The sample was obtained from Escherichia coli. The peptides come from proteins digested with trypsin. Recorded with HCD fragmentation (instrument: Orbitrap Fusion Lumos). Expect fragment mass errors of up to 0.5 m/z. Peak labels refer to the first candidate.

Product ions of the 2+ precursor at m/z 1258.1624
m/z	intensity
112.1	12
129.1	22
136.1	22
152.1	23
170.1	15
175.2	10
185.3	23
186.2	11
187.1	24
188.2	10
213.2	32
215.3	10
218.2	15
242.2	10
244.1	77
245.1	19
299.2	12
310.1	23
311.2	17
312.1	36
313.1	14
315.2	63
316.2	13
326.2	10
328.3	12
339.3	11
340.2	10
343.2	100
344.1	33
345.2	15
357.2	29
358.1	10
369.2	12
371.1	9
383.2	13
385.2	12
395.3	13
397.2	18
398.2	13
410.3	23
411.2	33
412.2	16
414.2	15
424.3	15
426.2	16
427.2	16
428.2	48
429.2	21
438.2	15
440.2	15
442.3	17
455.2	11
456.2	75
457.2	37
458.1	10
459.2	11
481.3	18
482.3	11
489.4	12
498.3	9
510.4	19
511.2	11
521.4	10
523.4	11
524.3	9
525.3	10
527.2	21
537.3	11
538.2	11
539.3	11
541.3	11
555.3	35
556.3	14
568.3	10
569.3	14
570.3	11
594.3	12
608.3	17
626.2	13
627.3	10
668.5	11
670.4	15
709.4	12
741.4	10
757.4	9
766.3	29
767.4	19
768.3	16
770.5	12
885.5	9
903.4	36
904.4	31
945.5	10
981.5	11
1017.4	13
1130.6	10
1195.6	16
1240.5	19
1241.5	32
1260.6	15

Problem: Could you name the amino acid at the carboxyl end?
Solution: Lysine, i.e. K.

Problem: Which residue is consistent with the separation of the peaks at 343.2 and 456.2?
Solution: It works out to 113.0, which fits leucine or isoleucine (L/I) (residue mass 113.1).

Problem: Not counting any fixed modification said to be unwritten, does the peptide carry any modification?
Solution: None.

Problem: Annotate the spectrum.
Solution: y(2) +YK = 310.1, y(5) +ANI = 608.3, y(6) +T = 709.4, y(7) +G = 766.3, y(8) +H = 903.4, b(3) +GAD = 244.1, b(4) +V = 343.2, b(5) +L = 456.2, b(6) +V = 555.3, b(5)-H2O = 438.2, b(13)-NH3 = 1240.5, a(4) = 315.2, a(5) = 428.2, a(6) = 527.2, a(8) = 741.4, a(10) = 885.5, b(2) or y(1)-H2O = 129.1, y(4) or b(6)-H2O = 537.3, Y immonium = 136.1, b(6) M+1 = 556.3

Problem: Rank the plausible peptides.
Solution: GADVLVLTSGQTDNKIHGTANIYK (prob. 99%)

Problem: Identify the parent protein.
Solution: Uncharacterized protein YahO (yahO, P75694), residues 66 to 89.

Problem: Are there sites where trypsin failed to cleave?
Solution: 1: after K15.

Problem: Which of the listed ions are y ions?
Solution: y2, y5, y6, y7 and y8.